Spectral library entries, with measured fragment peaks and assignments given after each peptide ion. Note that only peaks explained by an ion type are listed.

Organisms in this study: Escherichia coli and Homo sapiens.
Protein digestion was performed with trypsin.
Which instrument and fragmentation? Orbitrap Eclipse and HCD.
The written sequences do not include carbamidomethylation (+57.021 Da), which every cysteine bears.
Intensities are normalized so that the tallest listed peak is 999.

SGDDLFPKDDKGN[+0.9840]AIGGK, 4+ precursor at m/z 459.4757
	117.066/252 (a(2)+)
	120.081/670 (F immonium)
	129.102/766 (y(1)-H2O+)
	130.086/165 (y(1)-NH3+)
	145.061/326 (b(2)+)
	147.113/238 (y(1)+)
	204.134/186 (y(2)+)
	226.155/216 (int. PK)
	231.061/163 (int. DD)
	261.156/547 (y(3)+)
	288.082/424 (int. GDD)
	344.145/215 (int. DDL)
	374.240/212 (y(4)+)
	445.277/563 (y(5)+)
	552.288/224 (y(11)++)
	560.305/152 (y(6)+)
	584.304/198 (int. PKDDK)
	600.814/999 (y(12)++)
	617.325/456 (y(7)+)
	674.348/367 (y(13)++)
	975.470/244 (y(10)+)
How sure: 99%

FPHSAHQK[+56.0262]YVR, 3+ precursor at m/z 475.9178
	110.071/927 (H immonium)
	120.080/999 (F immonium)
	136.075/240 (Y immonium)
	159.076/347 (int. SA)
	175.118/756 (y(1)+)
	225.098/240 (int. HS)
	235.118/403 (int. PH)
	394.543/861 (y(9)+++)
	426.894/557 (y(10)+++)
	437.250/407 (y(3)+)
	443.747/477 (y(6)++)
	522.782/544 (y(8)++)
	582.306/323 (y(9)-H2O++)
	591.311/740 (y(9)++)
	621.370/442 (y(4)+)
	749.428/587 (y(5)+)
	886.486/202 (y(6)+)
	957.521/191 (y(7)+)
	1044.555/376 (y(8)+)
How sure: 90%